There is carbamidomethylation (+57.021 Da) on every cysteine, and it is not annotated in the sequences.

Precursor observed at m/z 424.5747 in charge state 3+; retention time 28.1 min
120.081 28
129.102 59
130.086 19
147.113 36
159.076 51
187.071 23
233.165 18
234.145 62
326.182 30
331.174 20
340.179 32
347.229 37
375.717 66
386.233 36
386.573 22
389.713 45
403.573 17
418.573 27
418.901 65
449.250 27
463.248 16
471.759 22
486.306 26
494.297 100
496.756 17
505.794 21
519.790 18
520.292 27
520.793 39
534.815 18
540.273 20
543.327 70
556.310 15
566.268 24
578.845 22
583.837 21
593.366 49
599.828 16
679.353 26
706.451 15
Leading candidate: DANHKLVFISK
Certainty: high
Other candidates: none
Modifications: none; Molecular formula: C58H94N16O16; Mass error: -0.9 ppm; Order taken from the database: H4-K5
Labelled peaks: imm(F) 120.08 | y1-H2O+ 129.10 | y1-NH3+ 130.09 | y1+ 147.11 | a2+ 159.08 | b2+ 187.07 | y2+ 234.15 | b6-H2O++ 331.17 | b6++ 340.18 | y3+ 347.23 | y10+++ 386.23 | b7++ 389.71 | p-H2O+++ 418.57 | p-NH3+++ 418.90 | b8++ 463.25 | y8++ 486.31 | y4+ 494.30 | b9++ 519.79 | y9-NH3++ 534.82 | y9++ 543.33 | b5+ 566.27 | y10++ 578.85 | y5+ 593.37 | b6+ 679.35 | y6+ 706.45

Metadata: Sample details: run type: standard. The data were collected using HCD fragmentation. These are synthetic peptides, not a digest.